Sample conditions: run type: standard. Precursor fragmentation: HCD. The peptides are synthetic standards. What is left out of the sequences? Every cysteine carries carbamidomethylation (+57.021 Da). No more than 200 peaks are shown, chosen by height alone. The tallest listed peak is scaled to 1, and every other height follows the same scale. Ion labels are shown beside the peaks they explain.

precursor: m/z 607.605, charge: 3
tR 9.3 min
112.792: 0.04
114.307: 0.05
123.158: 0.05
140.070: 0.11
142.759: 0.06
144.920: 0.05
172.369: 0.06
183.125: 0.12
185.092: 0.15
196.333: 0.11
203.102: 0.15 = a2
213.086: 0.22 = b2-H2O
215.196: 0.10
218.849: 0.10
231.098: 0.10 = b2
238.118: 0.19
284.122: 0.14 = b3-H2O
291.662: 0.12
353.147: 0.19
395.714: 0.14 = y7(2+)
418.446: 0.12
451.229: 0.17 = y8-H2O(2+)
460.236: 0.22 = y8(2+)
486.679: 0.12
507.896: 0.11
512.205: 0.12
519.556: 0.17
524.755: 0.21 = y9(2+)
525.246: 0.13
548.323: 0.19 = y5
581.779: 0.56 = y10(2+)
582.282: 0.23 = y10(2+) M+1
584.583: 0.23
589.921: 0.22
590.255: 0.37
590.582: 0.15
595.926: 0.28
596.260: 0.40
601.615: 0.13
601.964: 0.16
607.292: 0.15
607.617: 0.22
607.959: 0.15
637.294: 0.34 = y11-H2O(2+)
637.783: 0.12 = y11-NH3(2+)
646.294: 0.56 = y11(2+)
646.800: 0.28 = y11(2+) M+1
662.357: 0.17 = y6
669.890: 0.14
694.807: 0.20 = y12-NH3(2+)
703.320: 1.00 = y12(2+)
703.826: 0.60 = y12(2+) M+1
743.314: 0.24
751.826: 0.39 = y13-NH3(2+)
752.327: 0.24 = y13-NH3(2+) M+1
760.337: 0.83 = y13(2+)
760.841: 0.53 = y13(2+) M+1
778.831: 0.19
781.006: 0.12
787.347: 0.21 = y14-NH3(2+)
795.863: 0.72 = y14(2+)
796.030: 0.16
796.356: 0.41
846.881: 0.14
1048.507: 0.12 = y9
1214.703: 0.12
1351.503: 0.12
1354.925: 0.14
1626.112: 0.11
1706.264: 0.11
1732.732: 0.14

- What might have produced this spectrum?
  ETANNENEEQNSGTKR
P(correct): 99%